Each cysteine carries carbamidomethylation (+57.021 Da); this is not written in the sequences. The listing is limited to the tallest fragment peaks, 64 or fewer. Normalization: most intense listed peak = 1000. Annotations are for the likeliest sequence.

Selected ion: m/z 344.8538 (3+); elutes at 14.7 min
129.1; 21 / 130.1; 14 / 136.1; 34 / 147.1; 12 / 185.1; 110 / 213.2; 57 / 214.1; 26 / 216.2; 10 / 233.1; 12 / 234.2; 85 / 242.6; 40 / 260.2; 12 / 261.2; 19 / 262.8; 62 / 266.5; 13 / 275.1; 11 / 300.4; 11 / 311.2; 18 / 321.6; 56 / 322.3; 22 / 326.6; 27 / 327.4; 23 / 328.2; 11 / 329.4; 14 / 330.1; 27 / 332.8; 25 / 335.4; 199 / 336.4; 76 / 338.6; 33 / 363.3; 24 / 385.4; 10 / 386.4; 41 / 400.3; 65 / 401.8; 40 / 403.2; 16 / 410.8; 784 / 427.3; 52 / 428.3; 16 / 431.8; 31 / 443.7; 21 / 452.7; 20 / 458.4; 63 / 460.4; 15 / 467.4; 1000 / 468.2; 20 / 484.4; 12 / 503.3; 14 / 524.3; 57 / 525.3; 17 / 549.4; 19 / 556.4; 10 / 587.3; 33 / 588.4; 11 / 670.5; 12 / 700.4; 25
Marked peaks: y(2)+ (234.2) | y(3)+ (363.3) | y(5)++ (332.8) | y(6)++ (410.8) | y(7)++ (467.4) | b(2)+ (213.2) | b(4)++ (242.6) | b(5)++ (335.4) | b(6)++ (400.3) | y(1)-H2O+ (129.1) | a(2)+ or b(3)++ (185.1)
Proposed peptide: VIRDWESK
Confidence: very high, 99%
Elemental formula: C46H73N13O14
Error: -0.4 ppm
Matched intensity: 69%
Bond coverage: 6 of 7
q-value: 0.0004
Protein match: Small ribosomal subunit protein uS3 (rpsC, P21465)
Protein positions: 14-21
Organism: Bacillus subtilis
Termini: one end was not made by the enzyme

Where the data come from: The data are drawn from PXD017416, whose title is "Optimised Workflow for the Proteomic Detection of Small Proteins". The sample under study is from Bacillus subtilis subsp. subtilis str. 168. Conditions of this sample: strain: 168 trp+; material: cells (intracellular proteins); extract: Lys-C digest; method: LTQ Orbitrap Elite, CID. Fragmentation: CID. The fragment scans are low resolution (about ±0.5 m/z).